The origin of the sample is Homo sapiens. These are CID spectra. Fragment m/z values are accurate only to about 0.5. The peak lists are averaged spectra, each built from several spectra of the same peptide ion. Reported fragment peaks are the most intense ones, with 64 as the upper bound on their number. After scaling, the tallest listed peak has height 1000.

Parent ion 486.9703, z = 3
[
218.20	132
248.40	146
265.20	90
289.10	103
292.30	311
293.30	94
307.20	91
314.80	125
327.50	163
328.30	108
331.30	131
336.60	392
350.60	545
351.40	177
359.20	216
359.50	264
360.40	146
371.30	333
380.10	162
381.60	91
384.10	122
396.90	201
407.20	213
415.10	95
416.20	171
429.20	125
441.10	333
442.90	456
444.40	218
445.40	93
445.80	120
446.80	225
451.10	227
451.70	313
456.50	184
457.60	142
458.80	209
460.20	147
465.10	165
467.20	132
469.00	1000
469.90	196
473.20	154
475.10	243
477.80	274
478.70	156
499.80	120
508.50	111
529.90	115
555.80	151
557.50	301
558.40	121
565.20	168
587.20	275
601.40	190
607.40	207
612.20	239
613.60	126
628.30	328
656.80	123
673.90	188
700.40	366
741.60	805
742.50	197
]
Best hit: EKTM[+15.9949]LVLALLLAK, 99%
PTMs: oxidation on M4; Elemental formula: C67H123N15O18S; From protein: BH3-interacting domain death agonist (BID, P55957); Residues: 145-157; Protein's organism: Homo sapiens; Residues the ladder does not order: E1-T3, M4-V6, A12-K13
Peaks accounted for:
- y2, 218.20
- y6²⁺, 314.80
- y3, 331.30
- b3, 359.20
- y7²⁺, 371.30
- b8-H2O²⁺, 442.90
- y4, 444.40
- b8²⁺, 451.70
- b9²⁺, 508.50
- y5, 557.50
- y5 iso1, 558.40
- b10²⁺, 565.20
- b5-H2O or y11²⁺, 601.40
- y7, 741.60
- y7 iso1, 742.50